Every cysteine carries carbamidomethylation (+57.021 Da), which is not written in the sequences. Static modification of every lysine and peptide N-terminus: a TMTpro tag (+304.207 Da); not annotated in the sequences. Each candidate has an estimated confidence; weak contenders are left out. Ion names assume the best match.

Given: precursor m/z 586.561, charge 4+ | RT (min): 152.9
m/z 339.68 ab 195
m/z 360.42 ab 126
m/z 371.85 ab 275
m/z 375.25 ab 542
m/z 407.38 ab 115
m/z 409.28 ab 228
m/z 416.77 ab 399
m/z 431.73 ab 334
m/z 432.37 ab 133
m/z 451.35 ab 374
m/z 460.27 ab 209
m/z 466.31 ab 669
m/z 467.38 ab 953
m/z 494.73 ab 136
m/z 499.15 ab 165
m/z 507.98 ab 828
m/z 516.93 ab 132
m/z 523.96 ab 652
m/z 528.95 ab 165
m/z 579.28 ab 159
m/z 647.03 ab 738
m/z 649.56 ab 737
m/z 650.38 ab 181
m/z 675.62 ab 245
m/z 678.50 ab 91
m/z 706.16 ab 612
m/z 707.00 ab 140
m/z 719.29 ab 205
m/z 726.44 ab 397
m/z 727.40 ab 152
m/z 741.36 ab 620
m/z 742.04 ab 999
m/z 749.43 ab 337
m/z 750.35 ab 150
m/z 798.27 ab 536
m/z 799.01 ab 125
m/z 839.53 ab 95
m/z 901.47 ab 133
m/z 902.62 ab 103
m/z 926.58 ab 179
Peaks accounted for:
| m/z | ion |
|---|---|
| 726.44 | y6 |
| 528.95 | y9(2+) |
| 649.56 | y11(2+) |
| 706.16 | y12(2+) |
| 741.36 | y13(2+) |
| 494.73 | y13(3+) |
| 798.27 | y14(2+) |
| 678.50 | b3 |
| 749.43 | b4 |
| 727.40 | y6 iso1 |
| 750.35 | b4 iso1 |
Proposed sequence: VCNALALLQCVASHPETR
Confidence: 90%
Monoisotopic mass: 2342.2160 Da
Matched intensity: 29%
Source protein: CCR4-NOT transcription complex subunit 9 (CNOT9, Q92600)
Stretches of unproven order: V1-N3, L8-Q9, C10-A12, S13-R18

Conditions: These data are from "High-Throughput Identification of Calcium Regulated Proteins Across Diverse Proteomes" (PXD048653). The analysed material came from Homo sapiens. Sample conditions: strain: HEK293T; material: cell lysate, soluble fraction after heating; treatment: thermal gradient 42-62 °C (PISA); fraction: 3. Digestion protease: trypsin. Instrument and fragmentation method: Orbitrap Eclipse, CID. MS2 resolution: low (0.5 m/z tolerance).